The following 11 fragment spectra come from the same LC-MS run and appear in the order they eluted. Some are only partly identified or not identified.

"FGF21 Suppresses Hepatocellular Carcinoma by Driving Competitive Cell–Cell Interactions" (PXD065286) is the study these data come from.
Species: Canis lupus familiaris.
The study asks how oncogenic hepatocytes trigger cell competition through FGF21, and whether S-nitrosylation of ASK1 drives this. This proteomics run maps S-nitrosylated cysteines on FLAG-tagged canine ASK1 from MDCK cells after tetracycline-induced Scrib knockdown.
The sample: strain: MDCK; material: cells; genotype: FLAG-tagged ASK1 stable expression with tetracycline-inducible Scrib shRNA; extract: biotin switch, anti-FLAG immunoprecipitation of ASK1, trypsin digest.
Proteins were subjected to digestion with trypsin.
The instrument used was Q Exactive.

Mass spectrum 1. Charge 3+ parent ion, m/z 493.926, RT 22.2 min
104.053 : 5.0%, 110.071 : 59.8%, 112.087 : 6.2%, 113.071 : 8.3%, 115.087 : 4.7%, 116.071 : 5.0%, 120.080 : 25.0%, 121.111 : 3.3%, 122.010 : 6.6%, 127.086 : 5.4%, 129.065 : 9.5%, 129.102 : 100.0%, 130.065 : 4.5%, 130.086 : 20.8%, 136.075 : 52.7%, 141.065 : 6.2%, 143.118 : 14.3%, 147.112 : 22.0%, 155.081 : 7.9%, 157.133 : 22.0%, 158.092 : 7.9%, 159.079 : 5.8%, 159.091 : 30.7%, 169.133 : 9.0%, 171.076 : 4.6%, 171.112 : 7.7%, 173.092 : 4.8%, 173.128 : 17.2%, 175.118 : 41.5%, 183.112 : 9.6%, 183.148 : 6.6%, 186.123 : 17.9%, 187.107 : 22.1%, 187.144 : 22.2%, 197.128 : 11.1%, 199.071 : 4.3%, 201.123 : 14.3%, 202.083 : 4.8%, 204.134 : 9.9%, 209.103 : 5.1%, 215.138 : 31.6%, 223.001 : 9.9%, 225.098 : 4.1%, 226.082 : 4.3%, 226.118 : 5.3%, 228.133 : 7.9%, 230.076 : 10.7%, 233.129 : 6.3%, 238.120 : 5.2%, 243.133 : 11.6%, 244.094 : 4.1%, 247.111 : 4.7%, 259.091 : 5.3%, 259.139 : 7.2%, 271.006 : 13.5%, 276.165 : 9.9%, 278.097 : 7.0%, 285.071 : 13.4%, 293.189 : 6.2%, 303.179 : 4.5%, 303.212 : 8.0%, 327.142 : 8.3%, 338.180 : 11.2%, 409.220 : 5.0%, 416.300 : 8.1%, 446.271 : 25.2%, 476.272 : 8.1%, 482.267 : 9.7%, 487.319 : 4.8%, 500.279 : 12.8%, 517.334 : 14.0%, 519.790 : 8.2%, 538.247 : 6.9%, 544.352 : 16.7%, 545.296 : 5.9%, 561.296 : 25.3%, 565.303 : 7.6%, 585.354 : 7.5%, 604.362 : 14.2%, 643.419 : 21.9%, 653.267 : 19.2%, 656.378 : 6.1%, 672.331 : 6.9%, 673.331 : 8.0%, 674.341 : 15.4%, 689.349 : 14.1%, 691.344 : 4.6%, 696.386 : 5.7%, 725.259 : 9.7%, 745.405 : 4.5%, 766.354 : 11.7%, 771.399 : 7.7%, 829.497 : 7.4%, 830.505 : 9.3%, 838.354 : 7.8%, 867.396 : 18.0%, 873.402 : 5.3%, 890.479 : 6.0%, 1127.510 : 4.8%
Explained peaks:
y1	147.112
y4	538.247
y5	653.267
y5++	327.142
y6	766.354
y7	867.396
b2	186.123
b5	500.279
y1-H2O	129.102
y1-NH3	130.086
b5-H2O	482.267
Sequence: GKINSITIDNC[+45.9877]KK (confidence 90%)
Neutral mass: 1478.756 Da

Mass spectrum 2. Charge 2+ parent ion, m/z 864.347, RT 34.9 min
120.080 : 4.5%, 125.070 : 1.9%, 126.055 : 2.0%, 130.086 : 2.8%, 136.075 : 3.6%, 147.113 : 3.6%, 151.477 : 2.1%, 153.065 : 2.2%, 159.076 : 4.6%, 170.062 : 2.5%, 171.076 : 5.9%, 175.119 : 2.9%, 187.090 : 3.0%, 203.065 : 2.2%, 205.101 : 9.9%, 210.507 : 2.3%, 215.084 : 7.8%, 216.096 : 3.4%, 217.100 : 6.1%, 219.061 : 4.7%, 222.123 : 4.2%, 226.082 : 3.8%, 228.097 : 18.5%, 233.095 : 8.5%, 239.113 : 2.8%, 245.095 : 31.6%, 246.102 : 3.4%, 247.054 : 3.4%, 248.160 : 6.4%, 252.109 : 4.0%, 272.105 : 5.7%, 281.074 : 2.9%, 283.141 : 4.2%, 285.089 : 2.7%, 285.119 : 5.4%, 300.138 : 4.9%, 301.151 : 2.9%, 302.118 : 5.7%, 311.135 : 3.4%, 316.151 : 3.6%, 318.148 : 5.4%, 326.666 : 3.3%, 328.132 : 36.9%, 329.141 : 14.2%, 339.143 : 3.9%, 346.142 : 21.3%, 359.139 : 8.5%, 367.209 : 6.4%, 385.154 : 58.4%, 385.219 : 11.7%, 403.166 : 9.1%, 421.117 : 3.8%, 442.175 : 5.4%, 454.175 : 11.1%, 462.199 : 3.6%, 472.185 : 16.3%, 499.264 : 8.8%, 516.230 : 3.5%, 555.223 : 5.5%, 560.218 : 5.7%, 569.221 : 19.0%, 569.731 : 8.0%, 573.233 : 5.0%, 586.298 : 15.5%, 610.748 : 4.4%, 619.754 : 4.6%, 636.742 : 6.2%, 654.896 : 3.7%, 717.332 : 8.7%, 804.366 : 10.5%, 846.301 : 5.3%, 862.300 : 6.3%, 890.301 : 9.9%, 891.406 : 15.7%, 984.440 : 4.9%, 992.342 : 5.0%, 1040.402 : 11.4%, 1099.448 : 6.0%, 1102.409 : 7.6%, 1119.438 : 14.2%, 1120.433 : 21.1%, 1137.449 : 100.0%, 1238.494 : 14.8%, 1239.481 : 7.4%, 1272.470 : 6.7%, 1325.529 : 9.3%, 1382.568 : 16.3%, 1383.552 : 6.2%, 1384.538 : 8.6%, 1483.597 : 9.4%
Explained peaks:
y1	147.113
y2	248.160
y3	385.219
y4	499.264
y5	586.298
y6	717.332
y7	804.366
y8	891.406
y9	1040.402
y10	1137.449
y10++	569.221
y11	1238.494
y11++	619.754
y12	1325.529
y13	1382.568
y14	1483.597
b2	245.095
b3	346.142
b4	403.166
y1-NH3	130.086
y3-H2O	367.209
y10-H2O	1119.438
y10-NH3	1120.433
y10-H2O++	560.218
y11-H2O++	610.748
b3-H2O	328.132
b4-H2O	385.154
b5-H2O	472.185
b6-H2O	573.233
a2	217.100
a3	318.148
internal TG	159.076
internal MT-CO	205.101
internal MT-H2O	215.084
internal MT	233.095
internal HT	239.113
internal NH	252.109
internal SNH	339.143
internal PC[+45.9877]SS	421.117
Sequence: [+42.0106]-AMTGSTPC[+45.9877]SSMSNHTK (confidence 90%)
Neutral mass: 1726.679 Da

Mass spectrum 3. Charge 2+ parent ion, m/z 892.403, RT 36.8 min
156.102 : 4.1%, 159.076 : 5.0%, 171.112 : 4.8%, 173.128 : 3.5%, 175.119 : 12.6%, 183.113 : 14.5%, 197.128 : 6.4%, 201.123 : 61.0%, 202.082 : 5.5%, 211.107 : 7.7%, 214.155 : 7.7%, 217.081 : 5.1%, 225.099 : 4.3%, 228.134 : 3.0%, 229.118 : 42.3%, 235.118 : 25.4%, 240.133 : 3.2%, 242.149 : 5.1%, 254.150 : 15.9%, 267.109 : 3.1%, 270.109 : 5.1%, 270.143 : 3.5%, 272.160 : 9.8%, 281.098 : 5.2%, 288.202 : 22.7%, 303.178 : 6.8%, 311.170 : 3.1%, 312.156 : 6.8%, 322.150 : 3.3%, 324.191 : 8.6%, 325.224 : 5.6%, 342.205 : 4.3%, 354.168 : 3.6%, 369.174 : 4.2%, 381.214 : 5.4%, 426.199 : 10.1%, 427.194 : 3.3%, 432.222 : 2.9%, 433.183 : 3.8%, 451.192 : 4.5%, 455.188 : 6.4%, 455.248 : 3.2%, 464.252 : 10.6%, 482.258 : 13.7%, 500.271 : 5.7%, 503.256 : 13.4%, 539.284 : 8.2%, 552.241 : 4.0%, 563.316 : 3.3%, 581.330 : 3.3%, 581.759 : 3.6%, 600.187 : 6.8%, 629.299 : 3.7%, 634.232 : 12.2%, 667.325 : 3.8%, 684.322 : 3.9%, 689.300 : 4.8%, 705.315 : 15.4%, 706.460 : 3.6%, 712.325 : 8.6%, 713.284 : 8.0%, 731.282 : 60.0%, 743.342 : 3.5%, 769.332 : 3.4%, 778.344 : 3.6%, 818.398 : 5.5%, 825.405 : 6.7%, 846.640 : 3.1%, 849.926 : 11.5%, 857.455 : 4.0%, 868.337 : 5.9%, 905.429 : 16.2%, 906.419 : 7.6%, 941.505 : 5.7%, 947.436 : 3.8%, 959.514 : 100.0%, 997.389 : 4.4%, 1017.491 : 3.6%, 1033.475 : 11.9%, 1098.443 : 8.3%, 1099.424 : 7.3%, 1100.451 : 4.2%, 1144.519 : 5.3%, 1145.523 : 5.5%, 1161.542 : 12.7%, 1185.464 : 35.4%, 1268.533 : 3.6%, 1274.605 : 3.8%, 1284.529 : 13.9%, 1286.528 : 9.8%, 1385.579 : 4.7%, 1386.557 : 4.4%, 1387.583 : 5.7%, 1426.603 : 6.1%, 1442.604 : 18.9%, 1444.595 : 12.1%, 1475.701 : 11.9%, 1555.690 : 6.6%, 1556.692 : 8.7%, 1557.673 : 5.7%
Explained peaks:
y2	281.098
y5	634.232
y6	731.282
y7	868.337
y8	997.389
y9	1098.443
y10	1185.464
y11	1284.529
y12	1385.579
y13	1442.604
y14	1555.690
y14++	778.344
b2	229.118
b3	342.205
b5	500.271
y6-H2O	713.284
y14-H2O++	769.332
b2-H2O	211.107
b3-H2O	324.191
b4-H2O	381.214
b5-H2O	482.258
b6-H2O	581.330
b14-H2O++	743.342
a2	201.123
internal LGT-H2O	254.150
internal LGT	272.160
internal PHS	322.150
internal PHSE	451.192
internal STEH	455.188
internal PHSEC[+45.9877]	600.187
y14 13C	1556.692
Sequence: EVLGTVSTEHPHSEC[+45.9877]L (confidence 90%)
Source protein: Golgin A3 (GOLGA3, A0A8C0PBI3)
Protein's organism: Canis lupus
Neutral mass: 1782.791 Da

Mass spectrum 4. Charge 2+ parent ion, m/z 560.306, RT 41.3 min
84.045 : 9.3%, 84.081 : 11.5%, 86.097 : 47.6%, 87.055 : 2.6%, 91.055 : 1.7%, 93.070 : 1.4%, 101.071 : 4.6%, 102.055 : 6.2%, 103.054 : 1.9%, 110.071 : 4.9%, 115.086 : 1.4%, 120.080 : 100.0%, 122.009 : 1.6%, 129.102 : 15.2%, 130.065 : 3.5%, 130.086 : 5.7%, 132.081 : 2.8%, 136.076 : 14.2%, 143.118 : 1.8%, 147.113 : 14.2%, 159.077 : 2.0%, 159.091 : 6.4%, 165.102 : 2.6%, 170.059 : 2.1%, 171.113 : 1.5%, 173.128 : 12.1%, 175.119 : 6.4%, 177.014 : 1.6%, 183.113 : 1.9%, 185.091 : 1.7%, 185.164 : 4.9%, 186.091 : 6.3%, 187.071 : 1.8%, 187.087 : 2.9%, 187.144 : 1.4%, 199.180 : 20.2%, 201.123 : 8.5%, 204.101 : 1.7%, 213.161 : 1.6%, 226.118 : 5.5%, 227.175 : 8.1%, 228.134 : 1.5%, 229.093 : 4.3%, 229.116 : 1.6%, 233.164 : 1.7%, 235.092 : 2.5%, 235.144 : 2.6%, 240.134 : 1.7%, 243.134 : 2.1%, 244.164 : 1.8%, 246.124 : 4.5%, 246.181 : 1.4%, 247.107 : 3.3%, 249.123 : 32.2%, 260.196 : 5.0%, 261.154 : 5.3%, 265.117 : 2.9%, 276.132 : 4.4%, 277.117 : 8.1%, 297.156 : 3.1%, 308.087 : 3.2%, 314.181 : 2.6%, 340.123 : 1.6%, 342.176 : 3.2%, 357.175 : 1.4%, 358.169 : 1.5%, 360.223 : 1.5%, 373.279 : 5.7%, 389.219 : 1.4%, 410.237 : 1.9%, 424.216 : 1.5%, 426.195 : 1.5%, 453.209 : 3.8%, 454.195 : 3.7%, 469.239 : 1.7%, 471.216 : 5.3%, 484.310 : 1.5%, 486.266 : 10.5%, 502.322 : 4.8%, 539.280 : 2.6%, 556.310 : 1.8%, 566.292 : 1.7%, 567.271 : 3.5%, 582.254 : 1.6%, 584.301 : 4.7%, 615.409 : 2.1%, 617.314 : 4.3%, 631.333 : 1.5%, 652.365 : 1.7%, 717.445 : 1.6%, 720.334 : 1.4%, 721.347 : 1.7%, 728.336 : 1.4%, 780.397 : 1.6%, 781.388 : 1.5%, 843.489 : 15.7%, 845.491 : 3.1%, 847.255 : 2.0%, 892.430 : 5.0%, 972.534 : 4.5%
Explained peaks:
y1	147.113
y2	260.196
y3	373.279
y4	502.322
y5	615.409
y8	843.489
y9	972.534
b2	277.117
y1-H2O	129.102
y1-NH3	130.086
y4-H2O	484.310
a2	249.123
internal EG-CO	159.077
internal EG	187.071
internal LL-CO	199.180
internal LL	227.175
internal NI	228.134
internal GGN	229.093
internal IE	243.134
internal GGNI	342.176
internal NIE	357.175
Imm-E-H2O	84.045
Imm-K-NH3	84.081
Imm-L/I	86.097
Imm-N	87.055
Imm-E	102.055
Imm-F	120.080
Sequence: FEGGNIELLK (confidence 99%)
Source protein: Trifunctional enzyme subunit alpha, mitochondrial (HADHA, A0A8C0RD03)
Protein's organism: Canis lupus
Neutral mass: 1118.597 Da

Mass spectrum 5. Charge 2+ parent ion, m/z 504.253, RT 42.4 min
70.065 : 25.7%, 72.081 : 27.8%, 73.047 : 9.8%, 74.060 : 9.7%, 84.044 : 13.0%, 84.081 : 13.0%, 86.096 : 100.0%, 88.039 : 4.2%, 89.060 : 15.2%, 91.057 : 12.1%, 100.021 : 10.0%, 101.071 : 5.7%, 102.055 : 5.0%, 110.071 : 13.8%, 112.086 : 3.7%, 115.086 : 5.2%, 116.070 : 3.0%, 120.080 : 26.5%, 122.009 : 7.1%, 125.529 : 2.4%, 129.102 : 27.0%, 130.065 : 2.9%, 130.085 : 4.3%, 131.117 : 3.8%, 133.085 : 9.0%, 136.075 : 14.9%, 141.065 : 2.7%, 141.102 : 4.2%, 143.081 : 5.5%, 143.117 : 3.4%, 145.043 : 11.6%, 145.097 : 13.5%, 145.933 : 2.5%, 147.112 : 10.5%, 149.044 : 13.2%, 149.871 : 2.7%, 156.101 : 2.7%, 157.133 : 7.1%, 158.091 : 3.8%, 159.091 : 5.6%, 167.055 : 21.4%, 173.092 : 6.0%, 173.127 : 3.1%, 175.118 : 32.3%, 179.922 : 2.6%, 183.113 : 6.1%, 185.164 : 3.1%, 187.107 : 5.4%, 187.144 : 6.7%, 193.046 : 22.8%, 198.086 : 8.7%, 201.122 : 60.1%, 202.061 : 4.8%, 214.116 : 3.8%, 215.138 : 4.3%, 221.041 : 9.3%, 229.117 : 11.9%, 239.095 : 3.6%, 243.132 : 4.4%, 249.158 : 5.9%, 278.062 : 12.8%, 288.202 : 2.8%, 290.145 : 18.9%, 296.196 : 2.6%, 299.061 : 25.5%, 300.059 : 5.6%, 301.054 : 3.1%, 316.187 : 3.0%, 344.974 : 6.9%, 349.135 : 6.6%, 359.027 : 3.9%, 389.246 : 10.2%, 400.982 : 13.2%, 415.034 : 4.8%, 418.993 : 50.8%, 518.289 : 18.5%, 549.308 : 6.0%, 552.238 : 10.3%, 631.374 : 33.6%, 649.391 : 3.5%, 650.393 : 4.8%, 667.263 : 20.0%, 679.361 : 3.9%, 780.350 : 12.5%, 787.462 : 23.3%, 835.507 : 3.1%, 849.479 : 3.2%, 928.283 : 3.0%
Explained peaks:
y1	175.118
y2	288.202
y3	389.246
y4	518.289
y5	631.374
y5++	316.187
y7	787.462
b2	221.041
b3	278.062
y1-NH3	158.091
a2	193.046
Imm-V	72.081
Imm-T	74.060
Imm-E-H2O	84.044
Imm-L/I	86.096
Imm-E	102.055
Imm-R-NH3	112.086
Sequence: AC[+45.9877]GVLETIR (confidence 90%)
Neutral mass: 1006.491 Da

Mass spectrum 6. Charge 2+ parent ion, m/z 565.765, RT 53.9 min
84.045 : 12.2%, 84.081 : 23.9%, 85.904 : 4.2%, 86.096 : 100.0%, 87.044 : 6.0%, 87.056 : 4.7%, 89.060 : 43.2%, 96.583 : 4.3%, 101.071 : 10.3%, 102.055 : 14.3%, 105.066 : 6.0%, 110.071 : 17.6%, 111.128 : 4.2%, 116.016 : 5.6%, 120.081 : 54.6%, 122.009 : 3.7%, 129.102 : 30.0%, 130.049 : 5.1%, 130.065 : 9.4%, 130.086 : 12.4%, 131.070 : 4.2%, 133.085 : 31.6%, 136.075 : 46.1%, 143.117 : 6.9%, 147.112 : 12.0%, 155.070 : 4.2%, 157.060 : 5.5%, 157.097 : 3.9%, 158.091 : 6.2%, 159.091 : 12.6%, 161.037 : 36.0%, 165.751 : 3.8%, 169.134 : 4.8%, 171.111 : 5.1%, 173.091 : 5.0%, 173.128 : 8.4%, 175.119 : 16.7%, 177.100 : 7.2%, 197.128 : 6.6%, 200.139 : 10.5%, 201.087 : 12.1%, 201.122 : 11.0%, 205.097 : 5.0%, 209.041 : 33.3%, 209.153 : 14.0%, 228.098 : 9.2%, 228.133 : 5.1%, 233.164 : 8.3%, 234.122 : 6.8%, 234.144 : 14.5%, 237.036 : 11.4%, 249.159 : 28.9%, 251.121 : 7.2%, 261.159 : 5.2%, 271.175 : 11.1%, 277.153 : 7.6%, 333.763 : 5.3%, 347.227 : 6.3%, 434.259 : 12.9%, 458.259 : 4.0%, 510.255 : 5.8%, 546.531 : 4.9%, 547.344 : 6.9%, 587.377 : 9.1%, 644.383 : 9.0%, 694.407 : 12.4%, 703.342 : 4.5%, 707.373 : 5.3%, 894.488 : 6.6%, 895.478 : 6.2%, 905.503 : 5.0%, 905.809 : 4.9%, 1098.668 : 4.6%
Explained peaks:
y1	147.112
y2	234.144
y3	347.227
y4	434.259
y5	547.344
y6	694.407
y8	894.488
b2	237.036
y1-H2O	129.102
y1-NH3	130.086
a2	209.041
Imm-E-H2O	84.045
Imm-K-NH3	84.081
Imm-L/I	86.096
Imm-E	102.055
Imm-F	120.081
Sequence: SC[+45.9877]AEFLSLSK (confidence 45%); SC[+45.9877]AEFLSISK (confidence 45%)
The sequence fits with Ile and with Leu.
Neutral mass: 1129.515 Da

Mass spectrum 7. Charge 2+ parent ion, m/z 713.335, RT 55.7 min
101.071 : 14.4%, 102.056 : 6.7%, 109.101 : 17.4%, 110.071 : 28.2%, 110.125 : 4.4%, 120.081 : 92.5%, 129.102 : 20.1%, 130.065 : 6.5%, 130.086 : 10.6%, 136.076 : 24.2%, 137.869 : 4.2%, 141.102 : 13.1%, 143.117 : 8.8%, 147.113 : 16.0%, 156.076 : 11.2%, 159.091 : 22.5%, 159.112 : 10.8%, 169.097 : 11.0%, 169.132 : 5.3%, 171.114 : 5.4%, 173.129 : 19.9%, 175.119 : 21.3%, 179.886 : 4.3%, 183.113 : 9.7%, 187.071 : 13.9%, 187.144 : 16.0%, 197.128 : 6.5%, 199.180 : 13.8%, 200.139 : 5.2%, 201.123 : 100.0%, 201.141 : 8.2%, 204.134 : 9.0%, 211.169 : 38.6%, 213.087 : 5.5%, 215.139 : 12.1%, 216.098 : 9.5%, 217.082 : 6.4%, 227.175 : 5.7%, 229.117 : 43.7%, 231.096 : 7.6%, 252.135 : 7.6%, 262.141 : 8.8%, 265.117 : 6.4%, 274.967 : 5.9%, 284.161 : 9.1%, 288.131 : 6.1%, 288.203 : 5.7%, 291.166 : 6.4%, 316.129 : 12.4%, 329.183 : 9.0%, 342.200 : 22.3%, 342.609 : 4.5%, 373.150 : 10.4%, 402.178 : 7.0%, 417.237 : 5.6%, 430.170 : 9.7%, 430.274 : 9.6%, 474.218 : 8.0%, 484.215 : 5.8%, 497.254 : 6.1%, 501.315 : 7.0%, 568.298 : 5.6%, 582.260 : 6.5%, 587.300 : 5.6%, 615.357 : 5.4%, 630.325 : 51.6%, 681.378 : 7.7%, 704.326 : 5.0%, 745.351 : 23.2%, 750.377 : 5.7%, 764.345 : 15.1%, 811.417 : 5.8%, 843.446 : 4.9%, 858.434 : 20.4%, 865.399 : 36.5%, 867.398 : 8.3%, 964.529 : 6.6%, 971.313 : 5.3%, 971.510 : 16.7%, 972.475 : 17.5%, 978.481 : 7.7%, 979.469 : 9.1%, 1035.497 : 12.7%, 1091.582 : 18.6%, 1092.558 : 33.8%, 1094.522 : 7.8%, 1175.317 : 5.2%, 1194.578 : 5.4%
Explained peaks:
y1	175.119
y2	288.203
y4	430.274
y5	501.315
y6	615.357
y7	764.345
y8	865.399
y9	978.481
y10	1035.497
b2	187.071
b3-H2O	316.129
b4-H2O	373.150
b5-H2O	430.170
a1	102.056
precursor-H2O++	704.326
internal GGLT	329.183
Imm-F	120.081
Sequence: EGFGGLTC[+45.9877]NAAALR (confidence 90%)
Source protein: Laminin subunit beta-3 (LAMB3, A0A8C0SZC7)
Protein's organism: Canis lupus
Neutral mass: 1424.655 Da

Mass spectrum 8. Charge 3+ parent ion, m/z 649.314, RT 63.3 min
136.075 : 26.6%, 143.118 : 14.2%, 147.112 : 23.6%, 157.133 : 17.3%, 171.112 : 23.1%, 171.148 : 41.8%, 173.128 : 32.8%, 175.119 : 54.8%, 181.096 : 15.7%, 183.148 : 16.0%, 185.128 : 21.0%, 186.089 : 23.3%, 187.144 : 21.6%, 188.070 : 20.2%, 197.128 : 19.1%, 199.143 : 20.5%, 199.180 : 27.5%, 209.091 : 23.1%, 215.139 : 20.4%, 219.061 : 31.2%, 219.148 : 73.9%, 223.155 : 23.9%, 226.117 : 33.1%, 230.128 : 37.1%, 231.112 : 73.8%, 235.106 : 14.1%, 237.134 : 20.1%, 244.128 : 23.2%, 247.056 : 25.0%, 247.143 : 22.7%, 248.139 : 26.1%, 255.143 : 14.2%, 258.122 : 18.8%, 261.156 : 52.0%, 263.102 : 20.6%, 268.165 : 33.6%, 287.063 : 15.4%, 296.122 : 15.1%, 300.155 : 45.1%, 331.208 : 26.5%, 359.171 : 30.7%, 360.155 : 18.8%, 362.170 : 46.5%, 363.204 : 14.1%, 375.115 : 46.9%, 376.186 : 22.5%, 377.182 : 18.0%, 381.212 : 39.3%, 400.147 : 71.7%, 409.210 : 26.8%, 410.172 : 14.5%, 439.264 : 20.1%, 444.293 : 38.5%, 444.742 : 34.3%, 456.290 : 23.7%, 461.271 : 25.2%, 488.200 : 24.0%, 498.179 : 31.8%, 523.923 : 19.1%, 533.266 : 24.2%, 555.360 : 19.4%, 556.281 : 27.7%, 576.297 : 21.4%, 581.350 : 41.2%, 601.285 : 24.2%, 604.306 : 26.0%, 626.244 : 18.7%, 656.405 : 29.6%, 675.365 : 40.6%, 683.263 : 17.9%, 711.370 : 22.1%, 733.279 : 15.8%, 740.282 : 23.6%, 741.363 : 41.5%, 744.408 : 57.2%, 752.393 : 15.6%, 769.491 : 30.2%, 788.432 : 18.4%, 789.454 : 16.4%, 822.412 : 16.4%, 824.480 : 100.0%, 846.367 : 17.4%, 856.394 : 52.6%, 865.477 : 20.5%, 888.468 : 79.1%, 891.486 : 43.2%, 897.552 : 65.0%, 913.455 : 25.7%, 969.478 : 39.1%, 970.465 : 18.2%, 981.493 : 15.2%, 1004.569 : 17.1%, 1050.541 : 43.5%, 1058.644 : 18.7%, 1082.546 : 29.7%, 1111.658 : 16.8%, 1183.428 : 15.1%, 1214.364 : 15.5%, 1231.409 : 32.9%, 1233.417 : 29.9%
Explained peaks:
y1	147.112
y2	261.156
y5	533.266
y6	604.306
y7	741.363
y8	856.394
y9	969.478
y10	1082.546
y14+++	523.923
b3	377.182
y2-NH3	244.128
b2-H2O	258.122
b3-H2O	359.171
b3-NH3	360.155
b6-H2O	733.279
b7-H2O	846.367
a2	248.139
Sequence: QFTPC[+45.9877]QLLIDHANSANK (confidence 90%)
Source protein: Trifunctional enzyme subunit alpha, mitochondrial (HADHA, A0A8C0RD03)
Protein's organism: Canis lupus
Neutral mass: 1944.920 Da

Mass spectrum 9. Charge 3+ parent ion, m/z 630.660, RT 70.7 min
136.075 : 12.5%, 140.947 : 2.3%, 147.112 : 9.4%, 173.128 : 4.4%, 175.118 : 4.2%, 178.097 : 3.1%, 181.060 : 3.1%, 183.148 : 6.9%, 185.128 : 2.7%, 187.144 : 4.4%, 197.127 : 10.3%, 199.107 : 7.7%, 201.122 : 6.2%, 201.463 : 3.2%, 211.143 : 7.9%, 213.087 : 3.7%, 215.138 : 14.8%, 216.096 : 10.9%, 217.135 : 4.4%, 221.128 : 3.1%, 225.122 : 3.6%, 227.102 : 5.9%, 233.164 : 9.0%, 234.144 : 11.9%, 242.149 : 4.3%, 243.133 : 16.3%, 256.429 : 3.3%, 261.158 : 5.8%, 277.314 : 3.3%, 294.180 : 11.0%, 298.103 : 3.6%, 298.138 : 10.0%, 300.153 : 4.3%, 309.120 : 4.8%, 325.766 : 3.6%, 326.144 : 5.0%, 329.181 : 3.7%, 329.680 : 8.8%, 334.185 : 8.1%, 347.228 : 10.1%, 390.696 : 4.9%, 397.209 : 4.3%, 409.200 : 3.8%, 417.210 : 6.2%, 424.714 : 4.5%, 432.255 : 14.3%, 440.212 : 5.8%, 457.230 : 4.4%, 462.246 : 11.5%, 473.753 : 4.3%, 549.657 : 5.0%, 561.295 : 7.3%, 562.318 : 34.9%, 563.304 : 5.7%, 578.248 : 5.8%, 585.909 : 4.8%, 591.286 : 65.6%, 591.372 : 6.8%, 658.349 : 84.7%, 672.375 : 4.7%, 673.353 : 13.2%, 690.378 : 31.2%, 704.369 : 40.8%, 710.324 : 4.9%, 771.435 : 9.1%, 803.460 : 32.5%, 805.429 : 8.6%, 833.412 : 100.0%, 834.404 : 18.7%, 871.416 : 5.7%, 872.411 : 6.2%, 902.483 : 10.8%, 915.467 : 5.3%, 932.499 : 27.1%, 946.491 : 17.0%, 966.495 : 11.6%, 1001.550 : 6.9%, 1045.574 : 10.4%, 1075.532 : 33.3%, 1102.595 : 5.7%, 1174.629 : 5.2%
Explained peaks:
y1	175.118
y4	432.255
y5	561.295
y6	658.349
y6++	329.680
y7	771.435
y8	902.483
y9	1001.550
y10	1102.595
b2	261.158
b5	578.248
b8-H2O	871.416
a2	233.164
Sequence: LFDSDPITVMIPEAVSR (confidence 99%)
Source protein: Clusterin (CLU, P25473)
Protein's organism: Canis lupus
Neutral mass: 1888.958 Da

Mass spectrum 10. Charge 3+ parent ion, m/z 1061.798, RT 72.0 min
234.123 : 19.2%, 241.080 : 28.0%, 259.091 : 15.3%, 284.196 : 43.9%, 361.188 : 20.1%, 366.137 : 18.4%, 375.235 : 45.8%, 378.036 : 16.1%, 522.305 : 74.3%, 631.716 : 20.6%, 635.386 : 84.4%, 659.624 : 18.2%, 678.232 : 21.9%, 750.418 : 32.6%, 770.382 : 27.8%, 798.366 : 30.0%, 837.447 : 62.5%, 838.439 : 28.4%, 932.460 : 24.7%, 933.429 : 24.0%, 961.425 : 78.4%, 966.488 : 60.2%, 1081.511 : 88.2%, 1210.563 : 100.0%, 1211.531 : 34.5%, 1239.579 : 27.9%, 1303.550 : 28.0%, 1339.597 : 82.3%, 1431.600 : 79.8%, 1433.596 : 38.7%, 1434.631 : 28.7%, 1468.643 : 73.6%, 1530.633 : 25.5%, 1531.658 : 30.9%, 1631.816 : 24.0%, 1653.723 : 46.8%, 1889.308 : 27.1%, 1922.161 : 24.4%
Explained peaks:
y3	375.235
y4	522.305
y5	635.386
y6	750.418
y7	837.447
y8	966.488
y9	1081.511
y10	1210.563
y11	1339.597
y12	1468.643
y14	1653.723
b3	284.196
b7	798.366
b8	961.425
b12	1431.600
a8	933.429
internal EE-H2O	241.080
internal EE	259.091
Sequence: ALVLDC[+45.9877]HYPEDEVGQEEEDESDIFSIR (confidence 90%)
Neutral mass: 3182.372 Da

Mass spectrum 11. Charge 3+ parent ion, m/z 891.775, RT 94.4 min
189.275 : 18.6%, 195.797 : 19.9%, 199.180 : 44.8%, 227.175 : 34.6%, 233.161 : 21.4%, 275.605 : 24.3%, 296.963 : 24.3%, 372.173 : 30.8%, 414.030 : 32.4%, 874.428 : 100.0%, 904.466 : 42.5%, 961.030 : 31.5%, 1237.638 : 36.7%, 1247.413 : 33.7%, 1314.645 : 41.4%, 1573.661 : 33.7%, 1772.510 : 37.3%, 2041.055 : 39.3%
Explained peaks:
y9	874.428
y12	1237.638
y17++	904.466
y18++	961.030
b2	227.175
a2	199.180
internal C[+45.9877]C[+45.9877]D	414.030
Sequence: LIC[+45.9877]C[+45.9877]DILDVLDKHLIPAANTGESK (confidence 60%); none of these (confidence 40%)
Neutral mass: 2672.303 Da